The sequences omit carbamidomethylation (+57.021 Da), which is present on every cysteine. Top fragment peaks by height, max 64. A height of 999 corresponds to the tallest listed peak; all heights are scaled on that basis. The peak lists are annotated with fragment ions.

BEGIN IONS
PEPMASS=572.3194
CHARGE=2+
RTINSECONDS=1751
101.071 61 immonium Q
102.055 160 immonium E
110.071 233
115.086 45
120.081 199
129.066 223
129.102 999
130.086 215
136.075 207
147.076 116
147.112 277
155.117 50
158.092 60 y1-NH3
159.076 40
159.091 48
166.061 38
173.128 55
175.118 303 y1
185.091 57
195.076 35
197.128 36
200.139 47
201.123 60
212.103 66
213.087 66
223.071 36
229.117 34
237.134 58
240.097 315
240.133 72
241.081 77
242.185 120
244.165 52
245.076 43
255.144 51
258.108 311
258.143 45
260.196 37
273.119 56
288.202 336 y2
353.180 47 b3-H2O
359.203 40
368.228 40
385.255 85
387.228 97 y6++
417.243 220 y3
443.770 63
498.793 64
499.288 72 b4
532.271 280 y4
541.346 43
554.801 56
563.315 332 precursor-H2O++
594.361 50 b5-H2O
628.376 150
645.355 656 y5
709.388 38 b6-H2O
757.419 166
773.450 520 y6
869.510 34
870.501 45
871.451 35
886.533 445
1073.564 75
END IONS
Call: LQEKLDELR
P(correct): 0.85
Could also be: QLEKLDELR - 0.10
Two adjacent residues could be the other way round.
Modifications: none; Share of listed intensity explained: 36%; Backbone bonds with an ion: 6 of 8; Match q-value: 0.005; Protein's organism: Homo sapiens; Measured neutral mass: 1142.624 Da; Residues whose order the peaks leave open: L1-E3

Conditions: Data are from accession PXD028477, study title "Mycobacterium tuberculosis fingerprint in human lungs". Organisms in this study: Homo sapiens and Mycobacterium tuberculosis H37Rv. Sample conditions: material: exhaled breath condensate; extract: total protein, trypsin digest. The digest was prepared with trypsin. For these measurements the instrument was Q Exactive HF-X.